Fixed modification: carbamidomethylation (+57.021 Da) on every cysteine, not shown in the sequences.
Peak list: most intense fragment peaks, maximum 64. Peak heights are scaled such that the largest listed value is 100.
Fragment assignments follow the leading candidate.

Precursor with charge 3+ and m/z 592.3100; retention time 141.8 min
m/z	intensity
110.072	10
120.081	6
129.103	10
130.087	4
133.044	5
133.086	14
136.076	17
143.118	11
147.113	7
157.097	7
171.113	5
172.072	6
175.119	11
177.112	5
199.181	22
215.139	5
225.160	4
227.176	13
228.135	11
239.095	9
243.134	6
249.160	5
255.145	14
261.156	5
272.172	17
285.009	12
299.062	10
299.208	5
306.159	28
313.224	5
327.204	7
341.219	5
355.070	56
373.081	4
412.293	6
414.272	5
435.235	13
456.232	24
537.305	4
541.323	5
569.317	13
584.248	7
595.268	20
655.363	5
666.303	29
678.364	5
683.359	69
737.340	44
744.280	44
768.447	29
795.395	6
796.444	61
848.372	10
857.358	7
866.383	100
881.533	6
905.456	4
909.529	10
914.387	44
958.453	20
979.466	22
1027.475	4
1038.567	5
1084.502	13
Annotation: Imm-C(cam) at 133.044; Imm-Y at 136.076; NG internal at 172.072; y1 at 175.119; LI-CO internal at 199.181; IE-CO internal at 215.139; LI internal at 227.176; LN internal at 228.135; IE internal at 243.134; y2-NH3 at 255.145; y2 at 272.172; LNL internal at 341.219; y3 at 435.235; b4 at 456.232; a5 at 541.323; b5 at 569.317; y4 at 595.268; a6 at 655.363; y5 at 666.303; b6 at 683.359; y6 at 737.340; a7 at 768.447; b7 at 796.444; y7-H2O at 848.372; y7 at 866.383; a8 at 881.533; b8 at 909.529; y8 at 979.466; b9 at 1038.567
Proposed peptide: RNGQLNLIEAACYPR [0.90]
Calculated monoisotopic mass: 1773.8944 Da
Mass error: +7.7 ppm
Backbone bonds with an ion: 11 of 14
Source protein: Probable E3 ubiquitin-protein ligase HECTD4 (HECTD4, Q9Y4D8)
Position in protein: 2629-2643
Order taken from the database: R1-Q4
Probably co-isolated: VGLGICYDMR (2+, m/z 592.28): b2 at 157.097; y2 at 306.159; b4 at 327.204; y4 at 584.248; y5 at 744.280; y7 at 914.387; y8 at 1027.475

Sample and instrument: The sample is from Homo sapiens. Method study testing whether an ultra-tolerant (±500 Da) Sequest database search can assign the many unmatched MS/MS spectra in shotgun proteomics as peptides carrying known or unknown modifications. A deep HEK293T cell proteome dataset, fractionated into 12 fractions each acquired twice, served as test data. Conditions of this sample: strain: HEK293T; material: cells; method: Q Exactive, data-dependent MS/MS. enzyme=trypsin. The spectra were recorded with HCD fragmentation.